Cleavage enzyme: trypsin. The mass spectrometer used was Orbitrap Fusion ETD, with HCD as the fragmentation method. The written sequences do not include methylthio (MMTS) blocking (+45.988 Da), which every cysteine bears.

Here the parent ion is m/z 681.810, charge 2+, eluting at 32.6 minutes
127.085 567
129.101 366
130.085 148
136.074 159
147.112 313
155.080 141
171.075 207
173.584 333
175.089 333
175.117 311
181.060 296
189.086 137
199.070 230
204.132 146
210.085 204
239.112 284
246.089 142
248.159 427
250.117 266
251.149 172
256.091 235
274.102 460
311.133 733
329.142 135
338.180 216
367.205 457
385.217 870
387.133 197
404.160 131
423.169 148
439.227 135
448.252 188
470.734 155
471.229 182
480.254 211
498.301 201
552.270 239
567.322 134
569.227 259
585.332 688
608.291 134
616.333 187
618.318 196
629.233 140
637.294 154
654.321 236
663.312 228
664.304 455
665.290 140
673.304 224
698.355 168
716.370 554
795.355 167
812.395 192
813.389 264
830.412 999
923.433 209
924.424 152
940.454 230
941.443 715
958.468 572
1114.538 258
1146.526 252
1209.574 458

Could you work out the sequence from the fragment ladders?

Precursor (2+) at m/z 681.810: neutral mass 1361.605 Da.

y ladder (C-terminus first), start = water + proton (19.018):
y1 147.112: +128.094 = K
y2 248.159: +101.047 = T
y3 385.217: +137.058 = H
y4 498.301: +113.084 = L/I
y5 585.332: +87.031 = S
y6 716.370: +131.038 = M
y7 830.412: +114.042 = N
y8 958.468: +128.056 = Q
y10 1146.526: +188.058 = possibly G + M (order not shown)
Going from the last y ion to the whole peptide (MH+): 216.09 = possibly D + T, or E + S (order not shown)

Reading, N- to C-terminus: [gap 216.09][gap 188.058]QNMSLHTK (unresolved stretches are given as masses). Leu and Ile weigh the same, so both are written L.

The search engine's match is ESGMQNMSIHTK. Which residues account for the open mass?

- ES: calculated 216.075, observed 216.09
- GM: calculated 188.062, observed 188.058
Total: 1361.607 Da calculated, 1361.605 Da from the precursor.

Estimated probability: 99%
Peak labels:
129.101  y1-H2O
130.085  y1-NH3
147.112  y1
189.086  a2
199.070  b2-H2O
239.112  int(HT)
246.089  int(NM)
248.159  y2
251.149  int(IH)
256.091  b3-H2O
274.102  b3
338.180  int(SIH)
367.205  y3-H2O
385.217  y3
387.133  b4-H2O
404.160  int(SGMQ)
439.227  int(SIHT)
470.734  y8-H2O²⁺
471.229  y8-NH3²⁺
498.301  y4
567.322  y5-H2O
585.332  y5
629.233  b6-H2O
698.355  y6-H2O
716.370  y6
812.395  y7-H2O
813.389  y7-NH3
830.412  y7
940.454  y8-H2O
941.443  y8-NH3
958.468  y8
1146.526  y10